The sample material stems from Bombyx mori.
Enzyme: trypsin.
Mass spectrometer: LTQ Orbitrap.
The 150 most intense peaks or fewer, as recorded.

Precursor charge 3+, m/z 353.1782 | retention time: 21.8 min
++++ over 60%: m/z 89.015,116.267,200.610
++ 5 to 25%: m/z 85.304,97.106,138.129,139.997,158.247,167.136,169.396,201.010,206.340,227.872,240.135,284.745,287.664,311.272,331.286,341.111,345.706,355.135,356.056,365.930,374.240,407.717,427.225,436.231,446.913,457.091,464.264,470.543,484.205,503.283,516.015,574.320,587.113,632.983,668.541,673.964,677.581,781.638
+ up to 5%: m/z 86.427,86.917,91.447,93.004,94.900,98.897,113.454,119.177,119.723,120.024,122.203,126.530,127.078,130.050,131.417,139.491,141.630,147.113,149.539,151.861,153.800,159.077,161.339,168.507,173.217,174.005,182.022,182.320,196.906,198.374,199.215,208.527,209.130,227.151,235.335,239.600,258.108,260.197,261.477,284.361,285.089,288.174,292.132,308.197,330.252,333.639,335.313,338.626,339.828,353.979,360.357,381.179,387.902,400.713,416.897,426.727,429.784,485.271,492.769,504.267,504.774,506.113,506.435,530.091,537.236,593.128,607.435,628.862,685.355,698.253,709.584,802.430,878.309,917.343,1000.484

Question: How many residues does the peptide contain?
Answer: It has 10 residues.

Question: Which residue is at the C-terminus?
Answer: Lysine (K)

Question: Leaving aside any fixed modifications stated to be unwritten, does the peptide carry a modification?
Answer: Yes, this peptide has deamidation on Q2 and deamidation on Q5.

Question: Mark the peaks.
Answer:
  147.11 y1
  159.08 a2
  258.11 b3
  260.20 y2
  287.66 y5 2+
  374.24 y3
  400.71 y7 2+
  427.23 y8-H2O 2+
  436.23 y8 2+
  484.21 b5
  485.27 y4-H2O
  503.28 y4
  537.24 b6-H2O
  574.32 y5
  685.36 y6-H2O

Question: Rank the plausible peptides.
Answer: GQ(+0.98)APQ(+0.98)AENLK
Est. probability: 0.98
Other possibilities: nothing close

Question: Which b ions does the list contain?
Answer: b3 and b5.